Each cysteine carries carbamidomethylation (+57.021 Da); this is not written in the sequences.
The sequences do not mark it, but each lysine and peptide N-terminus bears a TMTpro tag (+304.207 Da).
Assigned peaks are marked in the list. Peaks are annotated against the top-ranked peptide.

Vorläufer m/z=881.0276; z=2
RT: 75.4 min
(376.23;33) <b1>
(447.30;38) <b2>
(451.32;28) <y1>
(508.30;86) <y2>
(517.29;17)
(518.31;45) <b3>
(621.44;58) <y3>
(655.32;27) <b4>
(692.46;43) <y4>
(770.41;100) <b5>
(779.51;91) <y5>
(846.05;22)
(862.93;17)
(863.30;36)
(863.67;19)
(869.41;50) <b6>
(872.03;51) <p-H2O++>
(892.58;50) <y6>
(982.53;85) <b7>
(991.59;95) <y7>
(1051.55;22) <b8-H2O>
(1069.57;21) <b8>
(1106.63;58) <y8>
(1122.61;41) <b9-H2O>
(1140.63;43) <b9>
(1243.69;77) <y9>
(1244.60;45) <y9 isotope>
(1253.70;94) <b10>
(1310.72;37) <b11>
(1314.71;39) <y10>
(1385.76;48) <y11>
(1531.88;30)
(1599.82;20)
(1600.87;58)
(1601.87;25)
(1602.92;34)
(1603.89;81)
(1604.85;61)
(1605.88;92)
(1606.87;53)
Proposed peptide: AAAHDVLSALGK (very strong, 99%)
Modified residues: only the fixed ones; Molecular formula: C66[13C]14H135N17[15N]4O22; Monoisotopic mass: 1760.0442 Da; Mass error: -2.0 ppm; Cleavages seen: 11 of 11; Residues whose order the peaks leave open: none

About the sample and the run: Taxonomy: Streptomyces formicae. Recorded for this sample: material: whole-cell biomass; medium: SFM agar; time: 5 days growth. The protease used was trypsin. MS instrument: Orbitrap Eclipse | fragmentation: CID. Fragment masses are of low resolution, good to about 0.5 m/z.